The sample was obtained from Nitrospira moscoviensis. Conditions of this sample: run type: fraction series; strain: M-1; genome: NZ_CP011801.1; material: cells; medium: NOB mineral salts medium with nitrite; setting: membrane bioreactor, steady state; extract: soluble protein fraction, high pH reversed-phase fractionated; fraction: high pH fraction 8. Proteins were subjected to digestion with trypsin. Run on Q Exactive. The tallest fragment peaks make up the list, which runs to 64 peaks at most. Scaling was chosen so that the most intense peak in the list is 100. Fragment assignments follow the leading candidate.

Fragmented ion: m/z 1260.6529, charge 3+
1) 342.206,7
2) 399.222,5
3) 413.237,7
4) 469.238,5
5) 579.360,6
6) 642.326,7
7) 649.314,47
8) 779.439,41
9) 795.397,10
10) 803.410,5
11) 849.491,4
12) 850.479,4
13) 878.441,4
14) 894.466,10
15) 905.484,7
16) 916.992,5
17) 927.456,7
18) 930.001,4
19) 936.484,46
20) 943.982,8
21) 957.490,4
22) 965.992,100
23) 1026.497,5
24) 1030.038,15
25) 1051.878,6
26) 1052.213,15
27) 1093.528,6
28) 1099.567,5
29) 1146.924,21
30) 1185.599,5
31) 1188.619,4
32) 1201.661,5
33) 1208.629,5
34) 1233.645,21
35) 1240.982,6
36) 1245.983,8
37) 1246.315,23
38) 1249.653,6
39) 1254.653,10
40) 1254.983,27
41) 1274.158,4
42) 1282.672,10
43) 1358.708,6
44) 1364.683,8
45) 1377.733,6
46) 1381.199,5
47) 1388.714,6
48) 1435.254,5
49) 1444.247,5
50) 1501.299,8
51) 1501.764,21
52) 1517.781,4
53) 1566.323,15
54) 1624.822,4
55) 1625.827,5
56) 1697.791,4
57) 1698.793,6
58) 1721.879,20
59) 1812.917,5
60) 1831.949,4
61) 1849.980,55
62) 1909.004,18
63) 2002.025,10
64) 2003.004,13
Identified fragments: {"y7": 779.439, "y8 +D": 894.466, "y11 +PIE": 1233.645, "y12 +M": 1364.683, "y14 +FL": 1624.822, "y15 +P": 1721.879, "y16 +K": 1849.980, "y24²⁺": 1377.733, "y27²⁺ +TYI": 1566.323, "y30³⁺ +AVD(na)": 1146.924, "b3 +LLD": 342.206, "b4 +A": 413.237, "b6 +VD(na)": 649.314, "b9 +TYI": 1026.497, "b14²⁺": 803.410, "b17²⁺ +PID": 965.992, "b18²⁺ +K": 1030.038, "b21²⁺ +PFL": 1208.629, "b22²⁺ +M": 1274.158, "y16-H2O": 1831.949, "y16-NH3²⁺": 916.992, "y28-H2O²⁺": 1625.827, "b17-NH3²⁺": 957.490, "b25-NH3²⁺": 1435.254, "parent-H2O³⁺": 1254.653, "parent-NH3³⁺": 1254.983, "LDAV internal": 399.222}
Best candidate: LLDAVDTYIPTPQRPIDKPFLMPIEDVFTISGR with a sodium ion in place of a proton (+21.982 Da); the site is not settled
Estimated probability: 40%
Lower-ranked matches: another sequence or form (60%)
Precursor neutral mass: 3778.937 Da